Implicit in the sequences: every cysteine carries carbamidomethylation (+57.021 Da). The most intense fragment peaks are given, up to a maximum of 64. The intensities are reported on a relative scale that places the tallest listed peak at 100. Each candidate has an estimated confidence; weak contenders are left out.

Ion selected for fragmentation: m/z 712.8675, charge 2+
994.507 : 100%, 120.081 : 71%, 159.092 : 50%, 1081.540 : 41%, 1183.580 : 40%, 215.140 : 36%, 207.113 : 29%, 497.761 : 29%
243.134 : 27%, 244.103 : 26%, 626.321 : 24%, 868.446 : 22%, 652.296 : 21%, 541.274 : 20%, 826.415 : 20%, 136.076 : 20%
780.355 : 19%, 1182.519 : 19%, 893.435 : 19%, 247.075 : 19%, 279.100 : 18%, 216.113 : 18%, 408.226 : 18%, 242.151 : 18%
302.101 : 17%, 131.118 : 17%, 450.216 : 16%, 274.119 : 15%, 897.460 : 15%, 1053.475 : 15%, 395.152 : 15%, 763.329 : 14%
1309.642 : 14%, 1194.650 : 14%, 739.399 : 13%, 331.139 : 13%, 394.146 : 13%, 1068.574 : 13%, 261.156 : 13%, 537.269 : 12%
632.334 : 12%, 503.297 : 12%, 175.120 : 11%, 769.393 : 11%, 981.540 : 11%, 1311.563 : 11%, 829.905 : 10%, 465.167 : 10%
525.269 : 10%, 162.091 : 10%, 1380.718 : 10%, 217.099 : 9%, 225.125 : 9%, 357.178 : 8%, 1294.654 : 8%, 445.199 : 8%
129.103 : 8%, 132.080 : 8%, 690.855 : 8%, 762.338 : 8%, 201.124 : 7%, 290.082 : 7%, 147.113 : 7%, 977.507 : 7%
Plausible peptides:
- IQDSLEITNTYK	99%
Modified residues: none; Molecular formula: C62H101N15O23; Source protein: Long-chain fatty acid transport protein 5 (Slc27a5, Q4LDG0); Protein's organism: Mus musculus; Precursor neutral mass: 1423.720 Da; Order taken from the database: I1-Q2, N9-Y11
Explained peaks:
994.507 : 100% (?), 120.081 : 71% (?), 159.092 : 50% (?), 1081.540 : 41% (?), 1183.580 : 40% (y10), 215.140 : 36% (?), 207.113 : 29% (?), 497.761 : 29% (?)
243.134 : 27% (?), 244.103 : 26% (?), 626.321 : 24% (y5), 868.446 : 22% (y7), 652.296 : 21% (?), 541.274 : 20% (?), 826.415 : 20% (?), 136.076 : 20% (imm Y)
780.355 : 19% (?), 1182.519 : 19% (?), 893.435 : 19% (?), 247.075 : 19% (?), 279.100 : 18% (?), 216.113 : 18% (?), 408.226 : 18% (?), 242.151 : 18% (b2)
302.101 : 17% (?), 131.118 : 17% (?), 450.216 : 16% (?), 274.119 : 15% (?), 897.460 : 15% (?), 1053.475 : 15% (?), 395.152 : 15% (?), 763.329 : 14% (?)
1309.642 : 14% (?), 1194.650 : 14% (?), 739.399 : 13% (y6), 331.139 : 13% (?), 394.146 : 13% (?), 1068.574 : 13% (y9), 261.156 : 13% (?), 537.269 : 12% (?)
632.334 : 12% (?), 503.297 : 12% (?), 175.120 : 11% (?), 769.393 : 11% (?), 981.540 : 11% (y8), 1311.563 : 11% (?), 829.905 : 10% (?), 465.167 : 10% (?)
525.269 : 10% (y4), 162.091 : 10% (?), 1380.718 : 10% (?), 217.099 : 9% (?), 225.125 : 9% (b2-NH3), 357.178 : 8% (b3), 1294.654 : 8% (?), 445.199 : 8% (?)
129.103 : 8% (y1-H2O), 132.080 : 8% (?), 690.855 : 8% (?), 762.338 : 8% (?), 201.124 : 7% (?), 290.082 : 7% (?), 147.113 : 7% (y1), 977.507 : 7% (?)

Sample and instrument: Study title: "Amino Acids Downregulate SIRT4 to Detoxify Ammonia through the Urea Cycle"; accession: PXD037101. The sample material stems from Mus musculus. The sample: material: liver; extract: carbamyl-lysine peptide immunoenrichment. Protease used: trypsin. These are HCD spectra acquired on Orbitrap Fusion Lumos.